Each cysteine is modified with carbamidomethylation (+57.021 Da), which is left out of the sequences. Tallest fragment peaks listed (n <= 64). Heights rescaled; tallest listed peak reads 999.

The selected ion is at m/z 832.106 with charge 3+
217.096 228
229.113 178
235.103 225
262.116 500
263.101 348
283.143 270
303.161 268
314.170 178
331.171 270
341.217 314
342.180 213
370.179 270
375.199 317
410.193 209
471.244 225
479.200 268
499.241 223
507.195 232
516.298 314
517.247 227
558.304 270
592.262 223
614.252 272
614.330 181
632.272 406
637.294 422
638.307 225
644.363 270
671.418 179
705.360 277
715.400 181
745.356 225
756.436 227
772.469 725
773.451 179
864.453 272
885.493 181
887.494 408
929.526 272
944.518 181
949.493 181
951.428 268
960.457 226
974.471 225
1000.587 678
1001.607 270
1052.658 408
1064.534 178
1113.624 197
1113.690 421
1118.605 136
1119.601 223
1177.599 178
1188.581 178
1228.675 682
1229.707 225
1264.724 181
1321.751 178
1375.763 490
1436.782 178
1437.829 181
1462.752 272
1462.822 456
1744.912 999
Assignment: FDFNLLPGQSFDILDTGTLRPK [very likely, 90%]
Chemical formula: C115H176N28O34; Bond coverage: 9 of 21; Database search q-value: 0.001
Identified fragments:
ion	m/z
y16	1744.912
y7	772.469
y11	1228.675
y9	1000.587
y12	1375.763
b5	637.294
y8	887.494
b2	263.101
internal FNL	375.199
internal NLL	341.217
y17^2	929.526
y16-NH3^2	864.453
b4-NH3	507.195
y6	671.418

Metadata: The sample analysed here came from Oncorhynchus mykiss. Conditions of this sample: material: posterior intestinal mucosa; treatment: Yersinia ruckeri biotype 1 (CSF007-82) bath exposure; time: 3 days post exposure; extract: FASP tryptic digest. Proteins were proteolysed with trypsin. These spectra were measured on TripleTOF 5600.